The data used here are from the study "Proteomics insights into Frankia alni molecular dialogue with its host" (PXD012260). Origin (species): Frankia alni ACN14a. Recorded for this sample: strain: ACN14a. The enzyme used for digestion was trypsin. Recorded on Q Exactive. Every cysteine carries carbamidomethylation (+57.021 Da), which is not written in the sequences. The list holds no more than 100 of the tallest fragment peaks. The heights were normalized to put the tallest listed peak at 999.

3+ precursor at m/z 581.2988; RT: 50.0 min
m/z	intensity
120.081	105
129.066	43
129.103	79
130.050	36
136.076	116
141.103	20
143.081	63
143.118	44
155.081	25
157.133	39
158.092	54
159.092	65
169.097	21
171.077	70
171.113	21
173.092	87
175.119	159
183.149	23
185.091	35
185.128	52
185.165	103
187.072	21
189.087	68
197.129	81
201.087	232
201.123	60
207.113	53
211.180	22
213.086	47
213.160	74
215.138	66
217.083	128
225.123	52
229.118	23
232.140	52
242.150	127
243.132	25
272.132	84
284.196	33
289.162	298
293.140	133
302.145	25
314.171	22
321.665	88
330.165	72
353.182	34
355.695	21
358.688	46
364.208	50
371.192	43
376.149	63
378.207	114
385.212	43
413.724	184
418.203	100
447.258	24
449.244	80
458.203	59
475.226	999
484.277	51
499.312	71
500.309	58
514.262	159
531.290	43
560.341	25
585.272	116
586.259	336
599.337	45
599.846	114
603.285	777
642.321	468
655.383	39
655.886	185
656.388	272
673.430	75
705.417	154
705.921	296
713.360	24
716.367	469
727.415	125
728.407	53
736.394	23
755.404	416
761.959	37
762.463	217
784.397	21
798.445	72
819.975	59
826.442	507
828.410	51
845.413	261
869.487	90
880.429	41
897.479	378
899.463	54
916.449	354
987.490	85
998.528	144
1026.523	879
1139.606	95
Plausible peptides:
#1 DRLEQLAAEIQGEGGR, probability 0.99
Calculated mass: 1740.8755 Da
Explained intensity: 72%
Backbone bonds with an ion: 13 of 15
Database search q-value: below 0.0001
From protein: Clavaldehyde dehydrogenase (cad, Q0RGK7)
Position in protein: 38-53
Taxon: Frankia alni
Residues whose order the peaks leave open: D1-R2, L3-E4
Marked peaks: 143.081 (internal-AA), 157.133 (internal-LA-CO), 158.092 (y1-NH3), 173.092 (internal-AE-CO), 175.119 (y1), 185.128 (internal-LA), 187.072 (internal-GE), 201.087 (internal-AE), 215.138 (internal-LE-CO), 225.123 (internal-LE-H2O), 232.140 (y2), 242.150 (internal-QL), 243.132 (internal-LE), 272.132 (b2), 289.162 (y3), 293.140 (y6-H2O^2+), 302.145 (y6^2+), 314.171 (internal-AEI), 321.665 (b5^2+), 353.182 (internal-LEQ-H2O), 358.688 (y7^2+), 371.192 (internal-LEQ), 378.207 (b6^2+), 413.724 (b7^2+), 418.203 (y4), 449.244 (b8^2+), 458.203 (y5-NH3), 475.226 (y5), 484.277 (internal-LEQL), 514.262 (b4), 585.272 (y6-H2O), 586.259 (y6-NH3), 603.285 (y6), 642.321 (b5), 716.367 (y7), 727.415 (a6), 755.404 (b6), 784.397 (b15^2+), 798.445 (a7), 826.442 (b7), 845.413 (y8), 869.487 (a8), 897.479 (b8), 916.449 (y9), 987.490 (y10), 998.528 (a9), 1026.523 (b9), 1139.606 (b10)